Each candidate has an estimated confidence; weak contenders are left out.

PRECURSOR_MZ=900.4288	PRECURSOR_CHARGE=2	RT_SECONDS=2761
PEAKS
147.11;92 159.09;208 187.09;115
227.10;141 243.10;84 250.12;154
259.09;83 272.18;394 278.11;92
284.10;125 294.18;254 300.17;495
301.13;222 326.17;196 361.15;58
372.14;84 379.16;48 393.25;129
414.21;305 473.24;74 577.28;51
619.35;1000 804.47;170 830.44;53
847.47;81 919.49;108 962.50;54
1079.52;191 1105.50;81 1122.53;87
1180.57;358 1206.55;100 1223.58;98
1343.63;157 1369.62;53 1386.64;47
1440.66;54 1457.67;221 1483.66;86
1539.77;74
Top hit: IWNYTC(+57.02)DGK(+43.01)PEVFK (90%)
Mods: carbamidomethylation on C6 and carbamylation on K9; Chemical formula: C82H118N20O24S; Monoisotopic mass: 1798.8349 Da; Error: +4.5 ppm; Matched intensity: 72%; Backbone bonds with an ion: 10 of 13; Observed mass: 1798.843 Da; Residues whose order the peaks leave open: I1-W2, G8-K9, P10-E11
Ions assigned: y1 at 147.11 | W immonium at 159.09 | int PE at 227.10 | int NY-CO at 250.12 | a2 at 272.18 | int NY at 278.11 | y2 at 294.18 | b2 at 300.17 | int WN at 301.13 | int PEV at 326.17 | int NYT-H2O at 361.15 | int NYT at 379.16 | y3 at 393.25 | b3 at 414.21 | y8-NH3++ at 473.24 | b4 at 577.28 | y5 at 619.35 | y7-NH3 at 830.44 | y7 at 847.47 | y8 at 962.50 | y9-NH3 at 1105.50 | y9 at 1122.53 | y10-NH3 at 1206.55 | y10 at 1223.58 | y11-NH3 at 1369.62 | y11 at 1386.64 | y12-NH3 at 1483.66

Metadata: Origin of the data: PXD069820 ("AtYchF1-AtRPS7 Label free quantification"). The material is from Arabidopsis thaliana. Total protein from 11-day-old whole seedlings, chloroform-methanol precipitation, urea lysis, DTT/iodoacetamide, overnight tryptic digestion, C18 desalting; label-free LC-MS/MS on an Orbitrap Fusion Lumos. Proteolysis: trypsin. Fragment spectra were generated by HCD and measured on Orbitrap Fusion Lumos.